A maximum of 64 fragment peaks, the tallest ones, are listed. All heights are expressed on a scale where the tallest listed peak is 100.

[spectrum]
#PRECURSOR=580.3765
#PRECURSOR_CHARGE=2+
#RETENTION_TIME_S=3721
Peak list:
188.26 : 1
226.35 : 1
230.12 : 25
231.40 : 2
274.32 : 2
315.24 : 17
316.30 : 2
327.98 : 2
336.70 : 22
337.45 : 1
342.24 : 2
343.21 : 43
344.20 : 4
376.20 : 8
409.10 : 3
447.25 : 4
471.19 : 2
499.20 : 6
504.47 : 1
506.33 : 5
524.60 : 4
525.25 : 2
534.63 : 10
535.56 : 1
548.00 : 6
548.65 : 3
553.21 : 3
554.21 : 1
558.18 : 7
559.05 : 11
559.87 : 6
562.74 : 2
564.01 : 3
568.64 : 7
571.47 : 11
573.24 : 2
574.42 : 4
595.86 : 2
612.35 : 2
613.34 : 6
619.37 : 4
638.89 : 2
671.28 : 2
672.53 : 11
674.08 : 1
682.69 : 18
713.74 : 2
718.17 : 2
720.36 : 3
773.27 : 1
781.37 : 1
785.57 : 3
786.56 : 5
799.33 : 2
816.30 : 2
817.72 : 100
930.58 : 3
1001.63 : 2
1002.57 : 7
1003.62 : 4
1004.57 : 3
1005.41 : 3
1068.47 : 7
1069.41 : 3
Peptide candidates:
1. (+229.16)-LPTATAK(+229.16) 99%
Precursor error: +0.6 ppm; Matched intensity: 21%; Bond coverage: 6 of 6; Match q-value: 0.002; Protein match: A-type potassium channel modulatory protein DPP6 (Dpp6, Q9Z218)
Peak identities: 376.20 y1, 447.25 y2, 619.37 y4, 720.36 y5, 343.21 b1, 612.35 b4, 315.24 a1, 571.47 prec-H2O++

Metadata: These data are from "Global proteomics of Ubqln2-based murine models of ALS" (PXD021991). Organisms in this study: Homo sapiens and Mus musculus. Experimental condition: material: hippocampus; tmt channels: Ubqln2 knockout and wild type littermates mixed; method: TMT10-plex SPS-MS3, Orbitrap Fusion; fraction: 3. Digestion of the proteins employed trypsin. MS2 fragmentation method: CID. Fragment masses are of low resolution, good to about 0.5 m/z.